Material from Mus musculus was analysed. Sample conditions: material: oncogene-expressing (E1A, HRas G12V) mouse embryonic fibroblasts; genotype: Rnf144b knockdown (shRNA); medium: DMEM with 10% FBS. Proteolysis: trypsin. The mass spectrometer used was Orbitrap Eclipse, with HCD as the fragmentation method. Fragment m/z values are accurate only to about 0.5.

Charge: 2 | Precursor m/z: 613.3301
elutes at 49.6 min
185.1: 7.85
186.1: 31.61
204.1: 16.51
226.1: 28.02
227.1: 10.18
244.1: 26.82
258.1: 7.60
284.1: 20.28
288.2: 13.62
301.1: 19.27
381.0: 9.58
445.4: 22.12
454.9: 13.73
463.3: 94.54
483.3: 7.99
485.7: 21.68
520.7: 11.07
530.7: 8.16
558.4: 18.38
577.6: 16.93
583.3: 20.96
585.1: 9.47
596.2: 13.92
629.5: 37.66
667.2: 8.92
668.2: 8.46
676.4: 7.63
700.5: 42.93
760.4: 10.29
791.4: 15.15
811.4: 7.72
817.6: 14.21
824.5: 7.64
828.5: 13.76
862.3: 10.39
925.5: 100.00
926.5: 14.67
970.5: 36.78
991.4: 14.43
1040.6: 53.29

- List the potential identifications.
  GQDPQAALGALGK (prob. 0.99)

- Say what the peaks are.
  {"b2": 186.1, "y2": 204.1, "b3-NH3": 284.1, "b3": 301.1, "y5": 445.4, "y10^2+": 463.3, "y6": 558.4, "y12^2+": 585.1, "y7": 629.5, "y8": 700.5, "y9-NH3": 811.4, "y9": 828.5, "y10": 925.5, "y10 M+1": 926.5, "y11": 1040.6}

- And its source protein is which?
  Valine--tRNA ligase (Vars1, Q9Z1Q9), residues 125 to 137.

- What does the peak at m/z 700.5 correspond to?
  The m/z 700.5 peak is y8, meaning the last 8 residues (AALGALGK), charge 1+.

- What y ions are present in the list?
  y2, y5, y6, y7, y8, y9, y10, y11 and y12.

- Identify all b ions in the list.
  b2 and b3.